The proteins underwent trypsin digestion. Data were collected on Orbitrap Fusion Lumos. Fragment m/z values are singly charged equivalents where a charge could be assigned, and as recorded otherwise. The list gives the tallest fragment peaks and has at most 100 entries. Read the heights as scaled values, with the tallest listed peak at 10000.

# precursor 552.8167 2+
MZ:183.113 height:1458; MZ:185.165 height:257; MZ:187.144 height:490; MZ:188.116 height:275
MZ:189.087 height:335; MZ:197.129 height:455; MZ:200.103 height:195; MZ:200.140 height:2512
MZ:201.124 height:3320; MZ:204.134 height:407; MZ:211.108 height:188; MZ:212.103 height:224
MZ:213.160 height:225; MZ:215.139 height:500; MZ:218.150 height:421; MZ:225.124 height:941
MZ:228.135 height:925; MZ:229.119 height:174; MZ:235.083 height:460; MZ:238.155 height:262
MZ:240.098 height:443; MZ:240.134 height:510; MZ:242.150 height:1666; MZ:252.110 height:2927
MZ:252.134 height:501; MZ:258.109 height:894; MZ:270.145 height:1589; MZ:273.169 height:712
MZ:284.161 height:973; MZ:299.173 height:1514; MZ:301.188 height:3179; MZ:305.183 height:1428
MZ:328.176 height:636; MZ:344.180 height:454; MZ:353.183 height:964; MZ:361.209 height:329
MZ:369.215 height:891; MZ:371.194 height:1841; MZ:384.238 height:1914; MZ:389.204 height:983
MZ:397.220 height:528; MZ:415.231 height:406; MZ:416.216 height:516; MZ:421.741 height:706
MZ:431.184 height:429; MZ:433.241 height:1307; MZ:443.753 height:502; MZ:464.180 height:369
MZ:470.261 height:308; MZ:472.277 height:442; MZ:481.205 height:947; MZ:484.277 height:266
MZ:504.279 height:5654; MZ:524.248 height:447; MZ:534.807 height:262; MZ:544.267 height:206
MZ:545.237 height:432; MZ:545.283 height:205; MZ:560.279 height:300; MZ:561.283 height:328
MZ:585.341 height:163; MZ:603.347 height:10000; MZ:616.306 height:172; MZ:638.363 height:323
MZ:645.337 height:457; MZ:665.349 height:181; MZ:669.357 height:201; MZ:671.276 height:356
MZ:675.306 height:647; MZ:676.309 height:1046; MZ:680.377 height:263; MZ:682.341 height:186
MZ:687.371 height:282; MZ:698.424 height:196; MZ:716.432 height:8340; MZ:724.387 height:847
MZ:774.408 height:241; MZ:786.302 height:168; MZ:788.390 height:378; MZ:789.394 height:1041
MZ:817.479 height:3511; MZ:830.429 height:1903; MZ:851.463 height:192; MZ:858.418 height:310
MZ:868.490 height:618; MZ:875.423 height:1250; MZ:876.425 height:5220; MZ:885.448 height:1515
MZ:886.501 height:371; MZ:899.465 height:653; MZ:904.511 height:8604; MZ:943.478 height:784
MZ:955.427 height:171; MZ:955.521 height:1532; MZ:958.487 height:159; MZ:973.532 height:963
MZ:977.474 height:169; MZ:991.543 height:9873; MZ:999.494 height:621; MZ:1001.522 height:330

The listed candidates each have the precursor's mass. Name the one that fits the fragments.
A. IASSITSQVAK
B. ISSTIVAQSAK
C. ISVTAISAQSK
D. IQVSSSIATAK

Candidate B, ISSTIVAQSAK. Matched b and y ions: 3 for A, 11 for B, 5 for C and 3 for D.

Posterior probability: 99%
Labelled peaks: 218.15 [y2], 305.18 [y3], 433.24 [y4], 504.28 [y5], 603.35 [y6], 716.43 [y7], 817.48 [y8], 904.51 [y9], 991.54 [y10], 201.12 [b2], 389.20 [b4], 200.14 [y2-18], 415.23 [y4-18], 416.22 [y4-17], 585.34 [y6-18], 698.42 [y7-18], 886.50 [y9-18], 443.75 [y9-18^2+], 973.53 [y10-18], 183.11 [b2-18], 270.15 [b3-18], 371.19 [b4-18], 484.28 [b5-18], 361.21 [a4], 185.17 [IV-28 internal], 187.14 [TI-28 internal], 189.09 [ST internal], 197.13 [TI-18 internal], 200.10 [AQ internal], 213.16 [IV internal], 215.14 [TI internal], 299.17 [VAQ internal]